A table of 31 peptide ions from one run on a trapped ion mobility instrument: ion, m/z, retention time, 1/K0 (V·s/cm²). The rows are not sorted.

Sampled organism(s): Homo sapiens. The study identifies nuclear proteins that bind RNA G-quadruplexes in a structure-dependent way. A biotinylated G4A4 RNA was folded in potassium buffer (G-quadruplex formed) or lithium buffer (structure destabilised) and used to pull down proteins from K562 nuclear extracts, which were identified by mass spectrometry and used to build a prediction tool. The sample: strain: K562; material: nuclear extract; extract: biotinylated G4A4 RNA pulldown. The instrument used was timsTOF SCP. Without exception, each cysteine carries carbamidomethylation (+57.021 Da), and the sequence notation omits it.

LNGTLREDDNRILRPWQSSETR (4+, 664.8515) RT 21.5 min; 1/K0 = 0.907
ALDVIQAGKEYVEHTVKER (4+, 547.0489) RT 29.7 min; 1/K0 = 0.811
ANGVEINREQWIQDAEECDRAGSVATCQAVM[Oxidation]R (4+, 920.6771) RT 27.1 min; 1/K0 = 1.078
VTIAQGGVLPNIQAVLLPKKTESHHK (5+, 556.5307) RT 29.5 min; 1/K0 = 0.861
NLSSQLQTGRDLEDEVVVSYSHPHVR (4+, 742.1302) RT 29.6 min; 1/K0 = 0.939
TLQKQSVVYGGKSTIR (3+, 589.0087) RT 12.6 min; 1/K0 = 0.876
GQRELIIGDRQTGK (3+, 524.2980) RT 12.8 min; 1/K0 = 0.801
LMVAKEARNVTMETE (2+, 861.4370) RT 18.7 min; 1/K0 = 1.083
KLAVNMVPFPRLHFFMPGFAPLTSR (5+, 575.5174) RT 41.1 min; 1/K0 = 0.909
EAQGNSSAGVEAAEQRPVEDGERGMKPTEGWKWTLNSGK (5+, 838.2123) RT 23.2 min; 1/K0 = 1.029
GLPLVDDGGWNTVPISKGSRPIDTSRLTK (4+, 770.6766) RT 28.9 min; 1/K0 = 0.966
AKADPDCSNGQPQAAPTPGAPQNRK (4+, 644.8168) RT 9.1 min; 1/K0 = 0.892
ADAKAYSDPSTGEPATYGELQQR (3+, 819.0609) RT 18.7 min; 1/K0 = 0.924
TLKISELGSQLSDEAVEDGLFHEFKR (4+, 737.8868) RT 37.0 min; 1/K0 = 0.939
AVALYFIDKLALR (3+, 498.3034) RT 38.4 min; 1/K0 = 0.756
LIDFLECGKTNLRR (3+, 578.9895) RT 25.1 min; 1/K0 = 0.876
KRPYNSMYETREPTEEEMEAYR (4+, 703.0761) RT 18.9 min; 1/K0 = 0.885
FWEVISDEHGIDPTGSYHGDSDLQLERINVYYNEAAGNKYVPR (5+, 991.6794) RT 34.6 min; 1/K0 = 1.142
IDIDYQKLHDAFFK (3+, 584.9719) RT 33.0 min; 1/K0 = 0.815
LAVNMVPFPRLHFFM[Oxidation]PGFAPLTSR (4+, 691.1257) RT 41.4 min; 1/K0 = 0.924
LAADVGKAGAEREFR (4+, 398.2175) RT 14.8 min; 1/K0 = 0.756
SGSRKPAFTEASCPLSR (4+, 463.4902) RT 14.7 min; 1/K0 = 0.811
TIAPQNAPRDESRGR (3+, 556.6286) RT 8.3 min; 1/K0 = 0.809
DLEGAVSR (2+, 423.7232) RT 14.7 min; 1/K0 = 0.754
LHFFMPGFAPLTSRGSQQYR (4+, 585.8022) RT 32.6 min; 1/K0 = 0.883
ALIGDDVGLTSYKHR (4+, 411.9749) RT 20.3 min; 1/K0 = 0.725
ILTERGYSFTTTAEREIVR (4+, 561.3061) RT 25.0 min; 1/K0 = 0.841
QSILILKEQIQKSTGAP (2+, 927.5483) RT 27.6 min; 1/K0 = 1.152
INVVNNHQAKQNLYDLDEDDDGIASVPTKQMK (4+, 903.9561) RT 23.2 min; 1/K0 = 1.028
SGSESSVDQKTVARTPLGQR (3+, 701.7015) RT 13.4 min; 1/K0 = 0.934
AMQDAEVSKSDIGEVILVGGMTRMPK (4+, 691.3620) RT 32.8 min; 1/K0 = 0.990